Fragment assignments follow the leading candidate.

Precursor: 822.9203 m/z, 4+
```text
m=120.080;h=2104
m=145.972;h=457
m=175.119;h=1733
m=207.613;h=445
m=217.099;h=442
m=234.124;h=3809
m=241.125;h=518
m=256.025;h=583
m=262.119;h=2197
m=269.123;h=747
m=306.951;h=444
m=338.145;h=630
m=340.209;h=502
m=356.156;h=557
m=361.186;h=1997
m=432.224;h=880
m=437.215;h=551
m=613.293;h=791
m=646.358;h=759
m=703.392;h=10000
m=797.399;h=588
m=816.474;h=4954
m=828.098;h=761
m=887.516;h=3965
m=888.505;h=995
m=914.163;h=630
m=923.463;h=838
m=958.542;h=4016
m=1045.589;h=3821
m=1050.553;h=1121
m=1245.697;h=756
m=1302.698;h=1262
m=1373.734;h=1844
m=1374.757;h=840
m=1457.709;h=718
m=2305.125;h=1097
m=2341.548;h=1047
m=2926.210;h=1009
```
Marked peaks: 120.080 (imm. F) | 175.119 (y1+) | 234.124 (a2+) | 262.119 (b2+) | 269.123 (int(PGGG)) | 356.156 (int(PGGGS)) | 361.186 (b3+) | 432.224 (b4+) | 437.215 (int(PAPGGG)) | 703.392 (y6+) | 816.474 (y7+) | 887.516 (y8+) | 958.542 (y9+) | 1045.589 (y10+) | 1245.697 (y12+)
Ranking: {"NFVAETASDSPAPGGGSVSALAGSLSAALGQMVIR": "90%"}
Precursor mass error: +2.0 ppm; Explained intensity: 70%; Bond coverage: 10 of 34; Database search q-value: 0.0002; Protein match: Formiminotransferase-cyclodeaminase (TPE_0399, S5ZS57); Location: 10-44; Residues whose order the peaks leave open: N1-F2, E5-G23, S24-L25, G30-I34

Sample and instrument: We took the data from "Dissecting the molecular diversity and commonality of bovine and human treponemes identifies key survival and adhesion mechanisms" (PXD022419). The sample: organism: Treponema pedis; material: cell pellet. The protease here was trypsin. Mass spectrometer: Q Exactive.